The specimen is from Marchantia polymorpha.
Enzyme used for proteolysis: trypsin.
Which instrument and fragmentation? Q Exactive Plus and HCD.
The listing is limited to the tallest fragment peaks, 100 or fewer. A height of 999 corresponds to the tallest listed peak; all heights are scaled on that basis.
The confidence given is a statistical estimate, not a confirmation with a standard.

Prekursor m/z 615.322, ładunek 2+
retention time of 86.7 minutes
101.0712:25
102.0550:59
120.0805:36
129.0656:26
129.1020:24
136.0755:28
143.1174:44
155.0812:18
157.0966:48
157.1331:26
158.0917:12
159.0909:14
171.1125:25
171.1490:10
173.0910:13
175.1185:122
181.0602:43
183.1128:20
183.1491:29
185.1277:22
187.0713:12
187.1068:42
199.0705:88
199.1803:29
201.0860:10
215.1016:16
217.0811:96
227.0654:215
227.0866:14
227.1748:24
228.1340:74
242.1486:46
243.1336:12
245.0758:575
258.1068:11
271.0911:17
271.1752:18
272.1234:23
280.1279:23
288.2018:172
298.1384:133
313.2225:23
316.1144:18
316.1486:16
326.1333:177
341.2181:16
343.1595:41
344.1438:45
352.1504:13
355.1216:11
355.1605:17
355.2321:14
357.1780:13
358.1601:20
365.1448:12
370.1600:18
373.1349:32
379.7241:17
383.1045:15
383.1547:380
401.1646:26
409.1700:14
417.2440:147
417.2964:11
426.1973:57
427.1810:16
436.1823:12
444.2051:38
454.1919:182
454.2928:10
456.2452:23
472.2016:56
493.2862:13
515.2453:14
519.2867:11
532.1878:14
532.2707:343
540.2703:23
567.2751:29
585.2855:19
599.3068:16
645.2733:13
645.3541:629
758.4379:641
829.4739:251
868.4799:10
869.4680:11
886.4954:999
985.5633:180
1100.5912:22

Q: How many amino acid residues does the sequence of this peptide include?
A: A total of 11 residues.

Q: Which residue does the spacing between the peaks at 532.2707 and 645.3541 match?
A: The residue matching the gap of 113.0834 is leucine or isoleucine (L/I), residue mass 113.0841.

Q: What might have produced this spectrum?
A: EDVGALLDELR - confident, 99%

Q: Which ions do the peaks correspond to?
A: 175.1185 = y1, 288.2018 = y2, 417.2440 = y3, 532.2707 = y4, 645.3541 = y5, 758.4379 = y6, 379.7241 = y6 2+, 829.4739 = y7, 886.4954 = y8, 985.5633 = y9, 493.2862 = y9 2+, 1100.5912 = y10, 245.0758 = b2, 344.1438 = b3, 401.1646 = b4, 472.2016 = b5, 585.2855 = b6, 158.0917 = y1-NH3, 271.1752 = y2-NH3, 515.2453 = y4-NH3, 868.4799 = y8-H2O, 869.4680 = y8-NH3, 227.0654 = b2-H2O, 326.1333 = b3-H2O, 383.1547 = b4-H2O, 454.1919 = b5-H2O, 567.2751 = b6-H2O, 102.0550 = a1, 217.0811 = a2, 316.1486 = a3, 444.2051 = a5, 101.0712 = int GA-CO, 129.0656 = int GA, 129.1020 = int VG-CO, 157.0966 = int VG, 157.1331 = int AL-CO, 185.1277 = int AL, 187.1068 = int DV-CO, 199.1803 = int LL-CO, 215.1016 = int DV, 227.1748 = int LL, 228.1340 = int VGA, 242.1486 = int GAL, 243.1336 = int EL, 272.1234 = int DVG, 341.2181 = int VGAL, 343.1595 = int DVGA, 355.2321 = int GALL, 358.1601 = int LDE

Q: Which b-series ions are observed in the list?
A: b2, b3, b4, b5 and b6.